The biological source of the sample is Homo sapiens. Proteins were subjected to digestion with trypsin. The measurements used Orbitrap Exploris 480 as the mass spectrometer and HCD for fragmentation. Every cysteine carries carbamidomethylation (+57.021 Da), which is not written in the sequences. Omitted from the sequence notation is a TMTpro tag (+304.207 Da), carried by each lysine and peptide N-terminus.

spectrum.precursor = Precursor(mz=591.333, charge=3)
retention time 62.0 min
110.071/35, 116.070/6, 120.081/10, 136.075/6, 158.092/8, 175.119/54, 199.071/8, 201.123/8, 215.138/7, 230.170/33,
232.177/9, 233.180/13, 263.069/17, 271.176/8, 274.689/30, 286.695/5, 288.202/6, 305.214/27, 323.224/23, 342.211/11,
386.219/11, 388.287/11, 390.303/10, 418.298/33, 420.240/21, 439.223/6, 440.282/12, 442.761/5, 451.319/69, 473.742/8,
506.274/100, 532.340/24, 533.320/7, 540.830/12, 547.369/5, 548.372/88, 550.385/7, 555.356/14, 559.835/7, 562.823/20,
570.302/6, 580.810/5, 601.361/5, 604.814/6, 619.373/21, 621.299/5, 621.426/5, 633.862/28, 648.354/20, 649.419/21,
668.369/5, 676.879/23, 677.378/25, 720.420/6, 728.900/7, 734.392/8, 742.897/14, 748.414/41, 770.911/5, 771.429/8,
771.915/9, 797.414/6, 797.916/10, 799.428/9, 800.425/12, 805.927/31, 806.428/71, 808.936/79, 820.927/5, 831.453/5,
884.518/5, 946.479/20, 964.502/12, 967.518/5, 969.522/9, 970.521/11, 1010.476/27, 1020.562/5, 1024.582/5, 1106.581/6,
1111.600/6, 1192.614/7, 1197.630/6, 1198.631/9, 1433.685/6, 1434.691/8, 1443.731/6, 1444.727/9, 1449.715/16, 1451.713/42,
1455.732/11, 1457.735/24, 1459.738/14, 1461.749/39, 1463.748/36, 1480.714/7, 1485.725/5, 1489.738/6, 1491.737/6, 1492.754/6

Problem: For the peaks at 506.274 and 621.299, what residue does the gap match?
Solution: Gap 115.025: aspartate (D), residue mass 115.027.

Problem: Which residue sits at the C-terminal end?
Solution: R, arginine.

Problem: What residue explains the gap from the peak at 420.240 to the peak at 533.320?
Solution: Taking the difference yields 113.080, in agreement with leucine or isoleucine (L/I), residue mass 113.084.

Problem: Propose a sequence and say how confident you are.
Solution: {"DLDKADSMIR": 0.99}

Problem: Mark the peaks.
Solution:
158.092,y1-NH3
175.119,y1
271.176,y2-NH3
288.202,y2
305.214,intact tag
420.240,b1
506.274,y4
533.320,b2
540.830,b4++
562.823,y7++
619.373,DKA internal
621.299,y5
633.862,b6++
648.354,b3
668.369,b7-H2O++
676.879,y9++
677.378,b7++
742.897,b8++

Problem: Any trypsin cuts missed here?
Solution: Cleavage did not occur after K4; the total is 1.

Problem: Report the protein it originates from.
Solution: Plectin (PLEC, Q15149), residues 578 to 587.

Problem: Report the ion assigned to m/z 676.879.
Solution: What appears at m/z 676.879 is y9++, namely the last 9 residues (LDKADSMIR), charge 2+.